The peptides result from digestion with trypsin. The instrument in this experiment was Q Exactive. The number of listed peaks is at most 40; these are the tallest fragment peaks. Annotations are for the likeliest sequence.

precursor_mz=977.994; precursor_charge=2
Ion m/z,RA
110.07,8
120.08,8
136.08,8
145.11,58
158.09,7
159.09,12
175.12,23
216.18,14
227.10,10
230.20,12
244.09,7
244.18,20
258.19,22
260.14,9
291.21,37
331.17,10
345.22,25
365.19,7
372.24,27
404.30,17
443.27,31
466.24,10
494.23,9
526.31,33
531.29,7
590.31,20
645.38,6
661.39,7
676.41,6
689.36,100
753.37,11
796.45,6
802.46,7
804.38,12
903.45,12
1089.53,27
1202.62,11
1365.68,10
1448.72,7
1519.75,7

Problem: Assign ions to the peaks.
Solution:
y7+	689.36
intact tag	145.11
b4-CH4SO+	526.31
b3+	443.27
y10+	1089.53
b2+	372.24
y3+	345.22
y1+	175.12
b4+	590.31
b1+	244.18
a1+	216.18
y9+	903.45
y8+	804.38
W immonium	159.09
y11+	1202.62
b5+	753.37
y12+	1365.68
Y immonium	136.08
y13-CH4SO+	1448.72
y14-CH4SO+	1519.75
y5+	531.29
y1-NH3+	158.09
int. GEG	244.09
b6-CH4SO+	802.46

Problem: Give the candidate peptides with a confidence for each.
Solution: (itraq4)-VQAM(ox)YIWVDGTGEGLR (confidence 0.99)

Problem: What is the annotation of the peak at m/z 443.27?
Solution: What appears at m/z 443.27 is b3+, namely the first 3 residues (VQA), charge 1+.

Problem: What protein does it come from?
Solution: Glutamine synthetase (Glul, P15105), residues 26 to 41.